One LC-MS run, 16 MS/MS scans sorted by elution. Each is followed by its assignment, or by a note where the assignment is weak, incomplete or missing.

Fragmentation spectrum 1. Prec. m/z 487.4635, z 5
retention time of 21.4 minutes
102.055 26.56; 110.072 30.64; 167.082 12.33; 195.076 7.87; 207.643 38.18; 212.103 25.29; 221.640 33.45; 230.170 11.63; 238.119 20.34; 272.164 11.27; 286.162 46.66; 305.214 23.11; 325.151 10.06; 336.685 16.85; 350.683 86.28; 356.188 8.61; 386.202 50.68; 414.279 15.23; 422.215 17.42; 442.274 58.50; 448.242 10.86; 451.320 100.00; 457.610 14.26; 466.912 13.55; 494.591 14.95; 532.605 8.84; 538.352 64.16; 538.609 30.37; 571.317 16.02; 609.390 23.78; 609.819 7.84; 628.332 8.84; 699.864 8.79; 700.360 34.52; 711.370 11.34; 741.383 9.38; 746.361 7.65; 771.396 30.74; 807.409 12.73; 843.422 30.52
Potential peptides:
* (tmtpro)-HEEAPGHRPT(-h2o)TNPNASK(tmtpro) (likely)
* (tmtpro)-HEEAPGHRPTT(-h2o)NPNASK(tmtpro) (unlikely)
Fragment ions under the best match: 102.055 -> imm(E) | 110.072 -> imm(H) | 212.103 -> int(NP) | 221.640 -> b1^2+ | 286.162 -> b2^2+ | 305.214 -> intact tag | 350.683 -> b3^2+ | 386.202 -> b4^2+ | 414.279 -> a1 | 442.274 -> b1 | 448.242 -> int(PGHR) | 451.320 -> y1 | 466.912 -> b10^3+ | 538.352 -> y2 | 538.609 -> b12^3+ | 571.317 -> b2 | 609.390 -> y3 | 609.819 -> b8^2+ | 628.332 -> int(PGHRPT(-h2o)) | 699.864 -> b10^2+ | 700.360 -> b3 | 741.383 -> b11-H2O^2+ | 771.396 -> b4 | 807.409 -> b12^2+

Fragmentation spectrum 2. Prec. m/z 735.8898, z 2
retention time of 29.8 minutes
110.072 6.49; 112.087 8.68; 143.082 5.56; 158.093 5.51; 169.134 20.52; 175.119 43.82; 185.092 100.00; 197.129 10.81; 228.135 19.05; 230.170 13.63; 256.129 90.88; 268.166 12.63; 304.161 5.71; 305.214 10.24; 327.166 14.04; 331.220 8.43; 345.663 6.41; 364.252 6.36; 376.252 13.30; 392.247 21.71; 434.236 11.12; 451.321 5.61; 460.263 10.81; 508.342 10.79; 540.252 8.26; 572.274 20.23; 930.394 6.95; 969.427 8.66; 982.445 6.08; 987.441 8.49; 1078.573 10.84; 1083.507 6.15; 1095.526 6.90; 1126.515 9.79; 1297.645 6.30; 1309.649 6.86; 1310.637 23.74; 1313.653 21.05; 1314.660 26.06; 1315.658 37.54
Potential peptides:
* (tmtpro)-ALSSASSETGTR (probable)
Error: +0.3 ppm
Fragment ions: 112.087 -> imm(R-NH3) | 158.093 -> y1-NH3 | 175.119 -> y1 | 305.214 -> intact tag | 376.252 -> b1 | 434.236 -> y4 | 982.445 -> y10 | 1095.526 -> y11

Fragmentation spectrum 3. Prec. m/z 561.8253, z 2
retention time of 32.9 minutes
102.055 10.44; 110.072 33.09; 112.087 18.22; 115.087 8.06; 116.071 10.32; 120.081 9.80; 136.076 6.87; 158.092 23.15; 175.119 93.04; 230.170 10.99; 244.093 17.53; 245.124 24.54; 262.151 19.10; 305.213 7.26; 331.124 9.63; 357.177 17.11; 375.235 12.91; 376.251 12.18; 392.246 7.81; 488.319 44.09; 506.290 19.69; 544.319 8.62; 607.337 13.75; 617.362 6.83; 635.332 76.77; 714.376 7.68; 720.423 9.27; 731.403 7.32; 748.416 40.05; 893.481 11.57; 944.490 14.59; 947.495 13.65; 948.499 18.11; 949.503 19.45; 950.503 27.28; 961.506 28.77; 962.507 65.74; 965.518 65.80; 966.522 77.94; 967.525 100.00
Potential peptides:
* (tmtpro)-SNELISR (confident)
Error: -0.4 ppm
Fragment ions: 102.055 -> imm(E) | 112.087 -> imm(R-NH3) | 158.092 -> y1-NH3 | 175.119 -> y1 | 245.124 -> y2-NH3 | 262.151 -> y2 | 305.213 -> intact tag | 357.177 -> int(NEL) | 375.235 -> y3 | 392.246 -> b1 | 488.319 -> y4 | 506.290 -> b2 | 607.337 -> a3 | 617.362 -> y5 | 635.332 -> b3 | 714.376 -> y6-NH3 | 720.423 -> a4 | 731.403 -> y6 | 748.416 -> b4

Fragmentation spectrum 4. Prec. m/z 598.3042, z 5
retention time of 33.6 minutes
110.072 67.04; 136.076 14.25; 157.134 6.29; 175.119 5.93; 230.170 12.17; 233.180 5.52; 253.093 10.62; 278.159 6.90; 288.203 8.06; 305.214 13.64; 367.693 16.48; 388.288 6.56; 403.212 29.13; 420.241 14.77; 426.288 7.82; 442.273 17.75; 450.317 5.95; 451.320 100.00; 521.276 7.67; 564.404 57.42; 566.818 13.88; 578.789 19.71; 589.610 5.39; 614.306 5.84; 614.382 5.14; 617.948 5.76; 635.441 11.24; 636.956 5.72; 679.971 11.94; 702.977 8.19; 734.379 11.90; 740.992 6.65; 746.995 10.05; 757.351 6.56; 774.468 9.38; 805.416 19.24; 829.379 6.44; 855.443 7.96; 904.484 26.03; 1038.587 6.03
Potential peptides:
* (tmtpro)-HYEAVHDAGNDSGHGGESNLALK(tmtpro) isolated at M+1 (confident)
Fragment ions: 110.072 -> imm(H) | 136.076 -> imm(Y) | 253.093 -> int(HD) | 305.214 -> intact tag | 367.693 -> b3^2+ | 403.212 -> b4^2+ | 442.273 -> b1 | 451.320 -> y1 | 521.276 -> b6^2+ | 564.404 -> y2 | 578.789 -> b7^2+ | 614.306 -> b8^2+ | 617.948 -> b15^3+ | 635.441 -> y3 | 636.956 -> b16^3+ | 679.971 -> b17^3+ | 734.379 -> b3 | 746.995 -> b19^3+ | 757.351 -> b11^2+ | 805.416 -> b4 | 829.379 -> b13^2+ | 904.484 -> b5

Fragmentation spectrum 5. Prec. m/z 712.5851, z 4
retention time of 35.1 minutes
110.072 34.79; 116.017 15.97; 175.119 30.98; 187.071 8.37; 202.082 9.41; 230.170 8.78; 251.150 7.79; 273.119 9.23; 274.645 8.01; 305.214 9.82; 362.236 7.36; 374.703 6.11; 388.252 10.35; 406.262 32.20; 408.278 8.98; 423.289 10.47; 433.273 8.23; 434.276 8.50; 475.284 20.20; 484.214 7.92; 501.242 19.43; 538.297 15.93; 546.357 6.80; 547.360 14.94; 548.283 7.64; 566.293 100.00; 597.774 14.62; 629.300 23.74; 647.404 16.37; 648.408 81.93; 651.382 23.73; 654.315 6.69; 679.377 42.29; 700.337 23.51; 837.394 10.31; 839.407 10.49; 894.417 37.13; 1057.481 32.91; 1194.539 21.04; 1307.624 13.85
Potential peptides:
* (tmtpro)-TC(cam)IC(cam)GSGENSAVLHYGHAGAPNDR (confident)
Error: -1.3 ppm
Fragment ions: 110.072 -> imm(H) | 175.119 -> y1 | 187.071 -> int(GE) | 202.082 -> int(NS) | 251.150 -> int(LH) | 273.119 -> y2-NH3 | 305.214 -> intact tag | 406.262 -> b1 | 484.214 -> y4-NH3 | 501.242 -> y4 | 538.297 -> a2 | 548.283 -> b2-H2O | 566.293 -> b2 | 597.774 -> y11^2+ | 629.300 -> y6 | 651.382 -> a3 | 654.315 -> y12^2+ | 679.377 -> b3 | 700.337 -> y7 | 837.394 -> y8 | 839.407 -> b4 | 894.417 -> y9 | 1057.481 -> y10 | 1194.539 -> y11 | 1307.624 -> y12

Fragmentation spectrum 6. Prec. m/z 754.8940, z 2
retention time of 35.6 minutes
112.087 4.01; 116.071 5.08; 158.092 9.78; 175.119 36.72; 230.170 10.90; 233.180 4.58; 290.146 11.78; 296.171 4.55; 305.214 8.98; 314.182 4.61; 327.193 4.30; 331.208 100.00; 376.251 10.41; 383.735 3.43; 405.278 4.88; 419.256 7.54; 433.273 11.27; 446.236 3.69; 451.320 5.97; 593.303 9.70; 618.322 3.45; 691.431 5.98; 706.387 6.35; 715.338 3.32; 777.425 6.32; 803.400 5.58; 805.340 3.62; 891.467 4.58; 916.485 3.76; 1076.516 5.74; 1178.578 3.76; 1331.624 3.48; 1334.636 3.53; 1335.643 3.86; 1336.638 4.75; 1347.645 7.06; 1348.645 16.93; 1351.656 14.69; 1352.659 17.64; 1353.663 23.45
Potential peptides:
* (tmtpro)-QC(cam)LANATDGVR (confident)
Error: -0.2 ppm
Fragment ions: 112.087 -> imm(R-NH3) | 158.092 -> y1-NH3 | 175.119 -> y1 | 305.214 -> intact tag | 314.182 -> y3-NH3 | 331.208 -> y3 | 405.278 -> a1 | 433.273 -> b1 | 446.236 -> y4 | 593.303 -> b2 | 618.322 -> y6 | 706.387 -> b3 | 715.338 -> y7-NH3 | 777.425 -> b4 | 803.400 -> y8 | 891.467 -> b5 | 916.485 -> y9 | 1076.516 -> y10 | 1178.578 -> b8

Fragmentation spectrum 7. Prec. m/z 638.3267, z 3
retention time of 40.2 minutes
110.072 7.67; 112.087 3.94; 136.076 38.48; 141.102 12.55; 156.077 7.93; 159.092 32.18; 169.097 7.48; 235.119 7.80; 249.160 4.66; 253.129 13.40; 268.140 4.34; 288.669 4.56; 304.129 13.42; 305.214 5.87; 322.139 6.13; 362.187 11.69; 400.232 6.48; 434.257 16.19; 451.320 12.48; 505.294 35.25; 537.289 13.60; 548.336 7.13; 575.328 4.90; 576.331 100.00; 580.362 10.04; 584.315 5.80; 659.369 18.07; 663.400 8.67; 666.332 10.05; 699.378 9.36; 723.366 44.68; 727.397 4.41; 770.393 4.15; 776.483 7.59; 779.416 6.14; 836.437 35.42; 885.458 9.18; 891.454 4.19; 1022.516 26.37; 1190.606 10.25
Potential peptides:
* (tmtpro)-EAAM(ox)PAWGLEQRPH (confident)
Error: -0.2 ppm
Fragment ions: 110.072 -> imm(H) | 112.087 -> imm(R-NH3) | 141.102 -> int(PA-CO) | 156.077 -> y1 | 159.092 -> imm(W) | 169.097 -> int(PA) | 235.119 -> y2-H2O | 253.129 -> y2 | 305.214 -> intact tag | 434.257 -> b1 | 505.294 -> b2 | 537.289 -> y4 | 548.336 -> a3 | 576.331 -> b3 | 659.369 -> b4-CH4SO | 666.332 -> y5 | 723.366 -> b4 | 779.416 -> y6 | 836.437 -> y7 | 891.454 -> b6 | 1022.516 -> y8 | 1190.606 -> y10

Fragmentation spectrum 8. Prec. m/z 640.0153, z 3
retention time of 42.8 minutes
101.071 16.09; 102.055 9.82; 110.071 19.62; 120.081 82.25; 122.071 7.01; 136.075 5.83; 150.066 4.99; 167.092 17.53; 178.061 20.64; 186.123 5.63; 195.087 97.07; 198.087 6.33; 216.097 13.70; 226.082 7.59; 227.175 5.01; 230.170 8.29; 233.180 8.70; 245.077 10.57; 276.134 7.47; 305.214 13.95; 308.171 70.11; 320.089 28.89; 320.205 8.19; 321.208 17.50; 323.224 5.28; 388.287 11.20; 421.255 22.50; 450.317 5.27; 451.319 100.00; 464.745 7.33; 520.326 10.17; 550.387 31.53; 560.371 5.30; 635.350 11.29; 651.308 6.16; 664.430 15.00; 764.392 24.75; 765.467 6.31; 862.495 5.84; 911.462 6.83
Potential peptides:
* GHIIVDEFQNTNVK(tmtpro) (confident)
Error: -2.1 ppm
Fragment ions: 101.071 -> imm(Q) | 102.055 -> imm(E) | 110.071 -> imm(H) | 120.081 -> imm(F) | 167.092 -> a2 | 195.087 -> b2 | 198.087 -> int(NT-H2O) | 216.097 -> int(NT) | 227.175 -> int(II) | 245.077 -> int(DE) | 276.134 -> int(FQ) | 305.214 -> intact tag | 308.171 -> b3 | 421.255 -> b4 | 451.319 -> y1 | 520.326 -> b5 | 550.387 -> y2 | 635.350 -> b6 | 664.430 -> y3 | 764.392 -> b7 | 911.462 -> b8

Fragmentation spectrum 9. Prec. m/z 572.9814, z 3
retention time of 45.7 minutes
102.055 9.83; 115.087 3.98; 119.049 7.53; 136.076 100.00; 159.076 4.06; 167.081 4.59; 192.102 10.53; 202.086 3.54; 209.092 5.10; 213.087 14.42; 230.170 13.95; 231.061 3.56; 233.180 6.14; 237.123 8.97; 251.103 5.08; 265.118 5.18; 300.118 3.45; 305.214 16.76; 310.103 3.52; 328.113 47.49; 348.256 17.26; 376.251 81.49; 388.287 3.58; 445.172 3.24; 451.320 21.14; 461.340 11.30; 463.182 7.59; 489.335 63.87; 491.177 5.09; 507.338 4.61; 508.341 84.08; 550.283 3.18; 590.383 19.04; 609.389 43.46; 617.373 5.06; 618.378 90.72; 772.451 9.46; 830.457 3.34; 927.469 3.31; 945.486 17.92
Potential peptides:
* (tmtpro)-AIEPN(deam)DYTGK(tmtpro) (confident)
Error: -0.2 ppm
Fragment ions: 102.055 -> imm(E) | 136.076 -> imm(Y) | 159.076 -> int(TG) | 213.087 -> int(PN(deam)) | 231.061 -> int(N(deam)D) | 237.123 -> int(YT-CO) | 265.118 -> int(YT) | 305.214 -> intact tag | 328.113 -> int(PN(deam)D) | 348.256 -> a1 | 376.251 -> b1 | 451.320 -> y1 | 461.340 -> a2 | 489.335 -> b2 | 491.177 -> int(PN(deam)DY) | 508.341 -> y2 | 550.283 -> y7^2+ | 590.383 -> a3 | 609.389 -> y3 | 618.378 -> b3 | 772.451 -> y4 | 830.457 -> b5 | 927.469 -> b6-H2O | 945.486 -> b6

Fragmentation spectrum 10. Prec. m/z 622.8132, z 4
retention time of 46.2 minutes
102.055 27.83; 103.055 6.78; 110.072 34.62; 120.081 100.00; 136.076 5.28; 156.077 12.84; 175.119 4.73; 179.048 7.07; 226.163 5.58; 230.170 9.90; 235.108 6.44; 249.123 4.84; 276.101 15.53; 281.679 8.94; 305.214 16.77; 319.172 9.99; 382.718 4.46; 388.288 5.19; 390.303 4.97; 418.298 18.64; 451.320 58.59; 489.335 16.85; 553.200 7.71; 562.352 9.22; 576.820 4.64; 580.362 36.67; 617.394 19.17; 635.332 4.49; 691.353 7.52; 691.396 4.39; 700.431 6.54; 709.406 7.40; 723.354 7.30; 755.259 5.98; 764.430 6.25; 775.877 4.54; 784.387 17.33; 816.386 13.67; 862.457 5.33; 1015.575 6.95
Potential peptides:
* (tmtpro)-LAQM(ox)ISDHNDADFEEK(tmtpro) isolated at M+1 (confident)
Fragment ions: 102.055 -> imm(E) | 110.072 -> imm(H) | 120.081 -> imm(F) | 226.163 -> y1^2+ | 276.101 -> int(QM(ox)) | 281.679 -> y2-H2O^2+ | 305.214 -> intact tag | 390.303 -> a1 | 418.298 -> b1 | 451.320 -> y1 | 489.335 -> b2 | 562.352 -> y2-H2O | 580.362 -> y2 | 617.394 -> b3 | 691.396 -> y3-H2O | 700.431 -> b4-CH4SO | 709.406 -> y3 | 723.354 -> b10^2+ | 764.430 -> b4 | 816.386 -> b12^2+ | 1015.575 -> b7-CH4SO

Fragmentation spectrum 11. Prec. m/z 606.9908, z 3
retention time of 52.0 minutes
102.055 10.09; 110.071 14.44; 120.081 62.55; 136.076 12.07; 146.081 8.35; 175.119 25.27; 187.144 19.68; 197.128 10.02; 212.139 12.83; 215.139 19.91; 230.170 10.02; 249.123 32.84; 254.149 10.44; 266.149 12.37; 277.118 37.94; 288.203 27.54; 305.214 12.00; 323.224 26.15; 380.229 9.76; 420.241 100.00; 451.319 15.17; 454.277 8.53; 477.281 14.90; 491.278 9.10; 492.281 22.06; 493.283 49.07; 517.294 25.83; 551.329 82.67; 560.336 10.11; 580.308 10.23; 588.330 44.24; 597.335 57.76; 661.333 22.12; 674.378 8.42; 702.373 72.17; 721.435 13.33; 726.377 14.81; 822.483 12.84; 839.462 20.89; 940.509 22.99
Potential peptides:
* (tmtpro)-DPANITLEPM(ox)EIR (confident)
Error: -0.7 ppm
Fragment ions: 102.055 -> imm(E) | 175.119 -> y1 | 288.203 -> y2 | 305.214 -> intact tag | 420.241 -> b1 | 517.294 -> b2 | 560.336 -> a3 | 588.330 -> b3 | 597.335 -> y5-CH4SO | 661.333 -> y5 | 674.378 -> a4 | 702.373 -> b4 | 726.377 -> y6-CH4SO | 839.462 -> y7-CH4SO | 940.509 -> y8-CH4SO

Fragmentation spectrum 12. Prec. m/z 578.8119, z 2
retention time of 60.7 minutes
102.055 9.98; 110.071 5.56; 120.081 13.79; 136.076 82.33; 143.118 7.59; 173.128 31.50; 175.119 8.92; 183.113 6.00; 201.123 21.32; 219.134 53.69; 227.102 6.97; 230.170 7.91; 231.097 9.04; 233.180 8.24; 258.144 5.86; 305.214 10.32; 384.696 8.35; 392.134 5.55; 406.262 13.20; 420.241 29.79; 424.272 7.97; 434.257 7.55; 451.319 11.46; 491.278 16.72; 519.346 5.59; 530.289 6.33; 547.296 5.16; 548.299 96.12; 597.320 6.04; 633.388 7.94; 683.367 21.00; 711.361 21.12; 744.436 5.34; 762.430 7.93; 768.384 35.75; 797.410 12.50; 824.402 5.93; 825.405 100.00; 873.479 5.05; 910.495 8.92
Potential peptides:
* (tmtpro)-DAGYGGISL (possible)
* (tmtpro)-DAGYGGLSL (possible)
Fragment ions under the best match: 136.076 -> imm(Y) | 201.123 -> y2-H2O | 219.134 -> y2 | 258.144 -> int(GIS) | 305.214 -> intact tag | 420.241 -> b1 | 491.278 -> b2 | 530.289 -> b3-H2O | 548.299 -> b3 | 683.367 -> a4 | 711.361 -> b4 | 768.384 -> b5 | 797.410 -> a6 | 825.405 -> b6

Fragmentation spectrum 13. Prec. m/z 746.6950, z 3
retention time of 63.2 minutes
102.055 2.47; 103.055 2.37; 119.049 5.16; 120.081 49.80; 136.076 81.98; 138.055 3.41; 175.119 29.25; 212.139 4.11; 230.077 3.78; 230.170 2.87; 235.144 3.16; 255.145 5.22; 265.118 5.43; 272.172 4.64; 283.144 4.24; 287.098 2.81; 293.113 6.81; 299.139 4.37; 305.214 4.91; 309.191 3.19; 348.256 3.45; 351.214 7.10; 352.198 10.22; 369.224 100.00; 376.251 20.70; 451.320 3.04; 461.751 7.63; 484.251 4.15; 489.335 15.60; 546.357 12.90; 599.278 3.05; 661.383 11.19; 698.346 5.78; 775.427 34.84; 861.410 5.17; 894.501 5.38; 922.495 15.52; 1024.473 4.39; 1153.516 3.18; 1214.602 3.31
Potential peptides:
* (tmtpro)-ALGN(deam)NFYEYYVDDPPR (probable)
Error: +1.3 ppm
Fragment ions: 102.055 -> imm(E) | 120.081 -> imm(F) | 136.076 -> imm(Y) | 175.119 -> y1 | 230.077 -> int(N(deam)N) | 255.145 -> y2-NH3 | 265.118 -> int(YE-CO) | 272.172 -> y2 | 287.098 -> int(GN(deam)N) | 293.113 -> int(YE) | 305.214 -> intact tag | 348.256 -> a1 | 351.214 -> y3-H2O | 352.198 -> y3-NH3 | 369.224 -> y3 | 376.251 -> b1 | 484.251 -> y4 | 489.335 -> b2 | 546.357 -> b3 | 599.278 -> y5 | 661.383 -> b4 | 698.346 -> y6 | 775.427 -> b5 | 861.410 -> y7 | 894.501 -> a6 | 922.495 -> b6 | 1024.473 -> y8 | 1153.516 -> y9 | 1214.602 -> b8

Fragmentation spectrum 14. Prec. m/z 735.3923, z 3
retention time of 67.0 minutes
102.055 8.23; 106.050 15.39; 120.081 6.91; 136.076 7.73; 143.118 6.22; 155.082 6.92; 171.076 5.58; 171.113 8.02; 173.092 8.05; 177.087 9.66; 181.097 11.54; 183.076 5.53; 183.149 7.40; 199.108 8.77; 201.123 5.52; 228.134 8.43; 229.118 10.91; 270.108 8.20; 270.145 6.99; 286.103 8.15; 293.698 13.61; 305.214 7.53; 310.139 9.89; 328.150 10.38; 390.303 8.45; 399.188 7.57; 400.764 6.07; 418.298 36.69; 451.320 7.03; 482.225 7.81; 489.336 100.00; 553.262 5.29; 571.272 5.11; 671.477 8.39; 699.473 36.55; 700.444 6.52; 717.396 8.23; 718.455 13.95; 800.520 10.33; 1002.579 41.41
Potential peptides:
* (tmtpro)-LAPITSDPTEATAVGAVEAS (probable)
Error: +0.3 ppm
Fragment ions: 102.055 -> imm(E) | 106.050 -> y1 | 143.118 -> int(AV-CO) | 155.082 -> int(AT-H2O) | 171.113 -> int(AV) | 173.092 -> int(AT) | 177.087 -> y2 | 181.097 -> int(PT-H2O) | 199.108 -> int(PT) | 201.123 -> int(VE-CO) | 228.134 -> int(AVG) | 229.118 -> int(VE) | 305.214 -> intact tag | 310.139 -> int(PTE-H2O) | 328.150 -> int(PTE) | 390.303 -> a1 | 399.188 -> int(PTEA) | 418.298 -> b1 | 489.336 -> b2 | 571.272 -> int(PTEATA) | 671.477 -> a4 | 699.473 -> b4 | 800.520 -> b5 | 1002.579 -> b7

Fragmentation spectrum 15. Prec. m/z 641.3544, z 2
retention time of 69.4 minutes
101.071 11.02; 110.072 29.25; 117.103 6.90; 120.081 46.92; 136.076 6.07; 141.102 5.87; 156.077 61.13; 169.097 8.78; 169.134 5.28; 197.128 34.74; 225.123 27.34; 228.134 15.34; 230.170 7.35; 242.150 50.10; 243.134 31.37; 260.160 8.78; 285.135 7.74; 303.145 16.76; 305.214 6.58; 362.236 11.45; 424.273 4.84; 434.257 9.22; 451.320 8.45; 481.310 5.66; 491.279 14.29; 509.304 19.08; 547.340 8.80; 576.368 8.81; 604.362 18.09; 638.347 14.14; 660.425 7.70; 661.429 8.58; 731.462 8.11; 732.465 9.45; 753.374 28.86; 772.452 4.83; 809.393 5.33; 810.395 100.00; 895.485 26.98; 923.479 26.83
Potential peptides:
* (tmtpro)-GFEDGIVQL (confident)
Error: +0.4 ppm
Fragment ions: 101.071 -> imm(Q) | 120.081 -> imm(F) | 242.150 -> y2-H2O | 243.134 -> y2-NH3 | 260.160 -> y2 | 305.214 -> intact tag | 362.236 -> b1 | 481.310 -> a2 | 509.304 -> b2 | 638.347 -> b3 | 753.374 -> b4 | 810.395 -> b5 | 895.485 -> a6 | 923.479 -> b6

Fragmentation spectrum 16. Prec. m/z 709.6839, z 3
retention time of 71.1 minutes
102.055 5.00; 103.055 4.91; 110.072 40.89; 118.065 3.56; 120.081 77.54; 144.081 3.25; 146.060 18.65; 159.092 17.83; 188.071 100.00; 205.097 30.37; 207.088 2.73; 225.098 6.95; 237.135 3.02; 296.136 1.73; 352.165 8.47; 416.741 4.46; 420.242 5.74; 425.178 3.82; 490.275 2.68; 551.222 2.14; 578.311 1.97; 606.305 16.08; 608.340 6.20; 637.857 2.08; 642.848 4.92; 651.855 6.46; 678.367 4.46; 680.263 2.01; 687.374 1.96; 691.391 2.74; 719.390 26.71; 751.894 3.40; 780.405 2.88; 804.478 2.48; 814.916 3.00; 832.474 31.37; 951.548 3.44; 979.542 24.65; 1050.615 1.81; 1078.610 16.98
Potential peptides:
* (tmtpro)-DGELLFVHSAEGSEFW (confident)
Error: +0.8 ppm
Fragment ions: 102.055 -> imm(E) | 110.072 -> imm(H) | 120.081 -> imm(F) | 159.092 -> imm(W) | 205.097 -> y1 | 207.088 -> int(HS-H2O) | 225.098 -> int(HS) | 237.135 -> int(VH) | 296.136 -> int(HSA) | 352.165 -> y2 | 420.242 -> b1 | 425.178 -> int(HSAE) | 578.311 -> a3 | 606.305 -> b3 | 608.340 -> b8^2+ | 642.848 -> b9-H2O^2+ | 651.855 -> b9^2+ | 678.367 -> b10-H2O^2+ | 687.374 -> b10^2+ | 691.391 -> a4 | 719.390 -> b4 | 751.894 -> b11^2+ | 780.405 -> b12^2+ | 804.478 -> a5 | 814.916 -> b13-H2O^2+ | 832.474 -> b5 | 951.548 -> a6 | 979.542 -> b6 | 1050.615 -> a7 | 1078.610 -> b7

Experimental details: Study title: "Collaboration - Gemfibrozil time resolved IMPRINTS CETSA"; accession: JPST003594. The material is from Homo sapiens. Experimental condition: strain: PC3; fraction: 5. The sample was digested using trypsin. Instrument and fragmentation method: Q Exactive, HCD.